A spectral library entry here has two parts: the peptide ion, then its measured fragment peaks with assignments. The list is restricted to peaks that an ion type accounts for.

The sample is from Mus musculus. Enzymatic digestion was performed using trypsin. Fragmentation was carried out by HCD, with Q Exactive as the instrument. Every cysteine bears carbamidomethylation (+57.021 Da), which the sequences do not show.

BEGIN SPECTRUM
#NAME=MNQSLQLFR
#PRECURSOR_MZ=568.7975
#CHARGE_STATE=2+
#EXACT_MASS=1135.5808
# m/z (Th),RelativeIntensity,label
101.072,0.20,Imm-Q
104.053,0.60,Imm-M
120.081,0.32,Imm-F
173.128,0.05,int(SL-CO)
175.119,0.37,y1
198.087,0.09,int(QS-H2O)
201.124,0.08,int(SL)
216.098,0.13,int(QS)
229.064,0.26,b2-NH3
242.150,0.06,int(LQ)
243.108,0.13,int(NQ)
246.090,0.38,b2
305.160,0.05,y2-NH3
322.187,0.30,y2
329.180,0.07,int(QSL)
357.123,0.10,b3-NH3
374.148,0.13,b3
435.271,0.40,y3
437.251,0.22,y7-H2O(2+)
546.307,0.08,y4-NH3
563.330,0.51,y4
676.413,0.51,y5
745.435,0.05,y6-H2O
763.445,1.00,y6
873.490,0.07,y7-H2O
874.475,0.18,y7-NH3
891.503,0.53,y7
1005.547,0.26,y8
END SPECTRUM
ID confidence: 99%

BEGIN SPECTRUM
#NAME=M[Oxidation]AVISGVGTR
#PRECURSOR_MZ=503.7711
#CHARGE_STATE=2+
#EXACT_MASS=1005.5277
# m/z (Th),RelativeIntensity,label
155.081,0.12,b2-CH4SO
175.119,0.34,y1
191.085,0.54,a2
219.079,0.68,b2
254.149,0.26,b3-CH4SO
290.153,0.11,a3
318.148,0.73,b3
471.769,0.10,prec-CH4SO(2+)
489.276,0.17,y5
576.311,0.53,y6
689.393,1.00,y7
788.461,0.44,y8
END SPECTRUM
ID confidence: 99%

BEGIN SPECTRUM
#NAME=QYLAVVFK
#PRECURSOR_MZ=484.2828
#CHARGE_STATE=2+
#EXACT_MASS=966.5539
# m/z (Th),RelativeIntensity,label
101.072,0.09,a1
120.081,1.00,Imm-F
129.102,0.68,y1-H2O
130.086,0.33,y1-NH3
136.076,0.52,Imm-Y
143.118,0.15,int(AV-CO)
147.113,0.59,y1
171.113,0.08,int(AV)
219.150,0.14,int(VF-CO)
247.144,0.07,int(VF)
264.135,0.11,a2
270.181,0.10,int(AVV)
274.118,0.10,b2-H2O
284.197,0.15,int(LAV)
294.181,0.54,y2
387.203,0.07,b3-H2O
388.186,0.17,b3-NH3
393.249,0.17,y3
458.238,0.15,b4-H2O
459.227,0.10,b4-NH3
475.278,0.20,prec-H2O(2+)
492.317,0.15,y4
557.309,0.23,b5-H2O
563.356,0.38,y5
656.375,0.13,b6-H2O
676.439,0.16,y6
END SPECTRUM
ID confidence: 99%